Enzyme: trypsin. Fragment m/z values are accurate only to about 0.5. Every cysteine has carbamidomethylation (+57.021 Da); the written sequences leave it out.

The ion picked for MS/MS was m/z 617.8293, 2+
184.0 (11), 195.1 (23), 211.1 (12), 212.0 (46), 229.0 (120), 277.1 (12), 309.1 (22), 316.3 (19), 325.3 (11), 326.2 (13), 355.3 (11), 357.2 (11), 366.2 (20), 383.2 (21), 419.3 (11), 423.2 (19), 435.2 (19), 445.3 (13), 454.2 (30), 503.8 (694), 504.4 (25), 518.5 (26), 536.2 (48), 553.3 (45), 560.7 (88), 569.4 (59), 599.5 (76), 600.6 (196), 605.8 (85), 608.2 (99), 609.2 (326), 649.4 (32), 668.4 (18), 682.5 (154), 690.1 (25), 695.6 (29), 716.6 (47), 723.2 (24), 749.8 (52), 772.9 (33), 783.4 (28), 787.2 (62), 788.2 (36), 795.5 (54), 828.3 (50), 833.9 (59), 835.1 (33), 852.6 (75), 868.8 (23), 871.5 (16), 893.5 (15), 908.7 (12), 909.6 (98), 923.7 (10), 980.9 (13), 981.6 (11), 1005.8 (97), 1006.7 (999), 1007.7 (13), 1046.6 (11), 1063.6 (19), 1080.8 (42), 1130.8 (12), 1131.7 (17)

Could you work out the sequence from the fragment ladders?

Converting the precursor at m/z 617.8293 (2+) to neutral mass gives 1233.644 Da.

y ladder, starting at 19.018 for water plus a proton, read from the C-terminus:
y? 325.3: +306.3 = a gap, not read here
y? 454.2: +128.9 = E
y? 569.4: +115.2 = D
y? 682.5: +113.1 = L/I
y? 795.5: +113.0 = L/I
y? 852.6: +57.1 = G
y? 909.6: +57.0 = G
y? 1006.7: +97.1 = P
The last y ion falls 228.0 short of MH+, which corresponds to a gap consistent with D + L/I, or E + V, or M + P, or N + N

b series | from N-terminus | start H+ (1.007):
b2 229.0: +228.0 = a gap consistent with D + L/I, or E + V, or M + P, or N + N
b4 383.2: +154.2 = a gap consistent with G + P
b6 553.3: +170.1 = a gap consistent with A + V, or G + L/I

Reading, N- to C-terminus: [228.0]PGGLLDE[306.3] (unresolved stretches are given as masses). Mass does not tell L from I, so L stands for either.

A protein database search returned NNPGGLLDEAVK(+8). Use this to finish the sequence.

NN accounts for the 228.0 gap (calc. 228.086).
AVK(+8) accounts for the 306.3 gap (calc. 306.215).
Calculated mass 1233.644 Da; observed 1233.644 Da.

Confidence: 0.99
Explained peaks: y3 = 325.3, y4 = 454.2, y5 = 569.4, y6 = 682.5, y7 = 795.5, y8 = 852.6, y9 = 909.6, y10 = 1006.7, y10 2+ = 503.8, y11 2+ = 560.7, b2 = 229.0, b4 = 383.2, b6 = 553.3, b2-NH3 = 212.0, b3-NH3 = 309.1, b4-NH3 = 366.2, b6-NH3 = 536.2, b7-NH3 = 649.4, precursor-H2O 2+ = 609.2, y10 isotope = 1007.7